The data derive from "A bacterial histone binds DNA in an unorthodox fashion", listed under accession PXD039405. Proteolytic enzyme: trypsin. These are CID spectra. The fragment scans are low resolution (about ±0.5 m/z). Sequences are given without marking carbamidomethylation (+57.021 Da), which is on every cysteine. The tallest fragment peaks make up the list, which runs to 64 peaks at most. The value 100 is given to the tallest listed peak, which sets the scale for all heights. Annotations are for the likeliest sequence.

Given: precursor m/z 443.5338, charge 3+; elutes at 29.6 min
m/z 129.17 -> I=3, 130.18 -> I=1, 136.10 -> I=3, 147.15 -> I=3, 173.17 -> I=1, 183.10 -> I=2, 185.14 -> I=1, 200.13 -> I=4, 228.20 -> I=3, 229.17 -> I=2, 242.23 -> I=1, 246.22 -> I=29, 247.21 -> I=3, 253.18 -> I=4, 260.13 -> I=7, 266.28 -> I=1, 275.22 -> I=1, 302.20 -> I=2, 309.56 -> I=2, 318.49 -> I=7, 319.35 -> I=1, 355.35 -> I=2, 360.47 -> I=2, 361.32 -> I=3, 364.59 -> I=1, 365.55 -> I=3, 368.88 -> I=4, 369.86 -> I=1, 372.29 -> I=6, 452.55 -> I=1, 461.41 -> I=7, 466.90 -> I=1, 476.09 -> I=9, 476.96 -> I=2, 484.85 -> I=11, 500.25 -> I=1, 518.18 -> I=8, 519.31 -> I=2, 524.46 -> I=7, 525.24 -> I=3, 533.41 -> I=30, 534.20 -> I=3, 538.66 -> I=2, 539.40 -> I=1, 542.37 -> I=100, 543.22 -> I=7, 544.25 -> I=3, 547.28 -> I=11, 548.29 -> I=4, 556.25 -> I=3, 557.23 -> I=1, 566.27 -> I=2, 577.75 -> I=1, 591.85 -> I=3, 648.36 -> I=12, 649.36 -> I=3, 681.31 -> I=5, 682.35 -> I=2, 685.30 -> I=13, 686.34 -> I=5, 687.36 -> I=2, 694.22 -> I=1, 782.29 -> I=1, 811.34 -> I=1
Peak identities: 147.15 (y(1) +K); 246.22 (y(2) +V); 361.32 (y(3) +D); 547.28 (y(5) +AD); 648.36 (y(6) +T); 253.18 (b(2) +DH); 518.18 (b(4) +HQ); 681.31 (b(5) +Y); 484.85 (b(8) 2+ +TAD); 542.37 (b(9) 2+ +D); 591.85 (b(10) 2+ +V); 129.17 (y(1)-H2O); 228.20 (y(2)-H2O); 533.41 (b(9)-H2O 2+); 136.10 (immonium Y); 519.31 (b(4) 13C); 548.29 (y(5) 13C); 649.36 (y(6) 13C); 682.35 (b(5) 13C)
Suggested sequence: DHHQYTADDVK
How sure: very high
Modifications: none
Molecular formula: C56H81N17O21
Precursor mass error: +0.2 ppm
Share of listed intensity explained: 64%
Bond coverage: 7 of 10
From protein: Tetraacyldisaccharide 4'-kinase (lpxK, Q6MMX4)
Protein positions: 270-280
Protein's organism: Bdellovibrio bacteriovorus
Observed mass: 1327.580 Da
Order not shown by the fragments: D1-H2, H3-Q4, A7-D8